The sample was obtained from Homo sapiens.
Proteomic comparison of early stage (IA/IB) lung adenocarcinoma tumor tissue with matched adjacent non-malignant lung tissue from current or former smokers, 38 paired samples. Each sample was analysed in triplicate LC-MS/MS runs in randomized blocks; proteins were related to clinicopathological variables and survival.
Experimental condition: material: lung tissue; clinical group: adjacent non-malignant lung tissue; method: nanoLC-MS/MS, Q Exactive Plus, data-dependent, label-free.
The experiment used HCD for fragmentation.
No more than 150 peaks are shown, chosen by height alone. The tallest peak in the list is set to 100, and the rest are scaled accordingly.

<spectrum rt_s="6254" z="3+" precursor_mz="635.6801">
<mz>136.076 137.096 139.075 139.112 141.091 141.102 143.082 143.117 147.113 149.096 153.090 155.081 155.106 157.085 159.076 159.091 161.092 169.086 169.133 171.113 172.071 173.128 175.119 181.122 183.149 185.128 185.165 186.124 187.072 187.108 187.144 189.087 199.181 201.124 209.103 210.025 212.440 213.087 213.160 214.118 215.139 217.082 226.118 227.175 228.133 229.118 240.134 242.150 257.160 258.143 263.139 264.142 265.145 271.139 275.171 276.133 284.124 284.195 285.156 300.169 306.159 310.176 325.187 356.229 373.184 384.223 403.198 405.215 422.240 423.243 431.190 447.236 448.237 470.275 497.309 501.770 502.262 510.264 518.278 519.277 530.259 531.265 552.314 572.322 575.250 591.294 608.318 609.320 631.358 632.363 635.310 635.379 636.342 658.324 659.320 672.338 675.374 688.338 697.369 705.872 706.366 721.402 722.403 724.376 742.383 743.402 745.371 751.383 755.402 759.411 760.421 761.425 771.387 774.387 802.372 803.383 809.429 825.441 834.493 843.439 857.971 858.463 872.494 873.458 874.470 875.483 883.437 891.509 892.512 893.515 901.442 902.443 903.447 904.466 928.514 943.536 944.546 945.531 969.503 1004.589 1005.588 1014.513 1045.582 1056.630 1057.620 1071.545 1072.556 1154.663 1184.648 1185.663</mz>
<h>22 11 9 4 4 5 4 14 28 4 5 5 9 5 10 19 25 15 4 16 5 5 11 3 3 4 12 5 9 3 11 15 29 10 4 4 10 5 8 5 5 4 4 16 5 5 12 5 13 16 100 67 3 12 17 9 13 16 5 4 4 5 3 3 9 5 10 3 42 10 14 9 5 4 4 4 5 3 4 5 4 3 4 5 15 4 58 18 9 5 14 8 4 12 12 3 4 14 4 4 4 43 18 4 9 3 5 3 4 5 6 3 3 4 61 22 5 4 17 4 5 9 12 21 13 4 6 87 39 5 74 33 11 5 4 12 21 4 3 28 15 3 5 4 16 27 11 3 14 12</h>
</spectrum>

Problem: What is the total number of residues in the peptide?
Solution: Residue count: 17.

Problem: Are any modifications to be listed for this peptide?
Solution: No reportable modification.

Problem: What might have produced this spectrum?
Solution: {"KEEMGIGGVLGLLWFQK": "very high, 99%"}

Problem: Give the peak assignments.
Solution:
891.51,y7
901.44,b9
802.37,b8
608.32,y4
721.40,y5
422.24,y3
892.51,y7 isotope
902.44,b9 isotope
199.18,internal-LL-CO
147.11,y1
1004.59,y8
1071.55,b11
803.38,b8 isotope
159.09,Imm-W
609.32,y4 isotope
722.40,y5 isotope
275.17,y2
834.49,y6
258.14,b2
227.18,internal-LL
171.11,internal-GI
284.20,internal-LGL
575.25,b5
1005.59,y8 isotope
1184.65,b12
688.34,b6
143.12,internal-GI-CO
257.16,y2-H2O
185.17,internal-VL-CO
240.13,b2-H2O
1072.56,b11 isotope
903.45,b9 2nd isotope
423.24,y3 isotope
373.18,b7²⁺
447.24,internal-LWF
276.13,internal-FQ
213.16,internal-VL
883.44,b9-H2O
572.32,y10-NH3²⁺
228.13,internal-GIG
893.52,y7 2nd isotope
214.12,internal-GGV
285.16,internal-GIGG
448.24,internal-LWF isotope
300.17,internal-LW
591.29,y4-NH3
470.28,internal-GLLW
1014.51,b10
405.22,y3-NH3

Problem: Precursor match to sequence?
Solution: Compared with the calculated m/z (635.6816), the error amounts to -2.4 ppm.

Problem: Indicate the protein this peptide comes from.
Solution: ATP-citrate synthase (ACLY, P53396), residues 864 to 880.

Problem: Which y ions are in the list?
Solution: y1, y2, y3, y4, y5, y6, y7 and y8.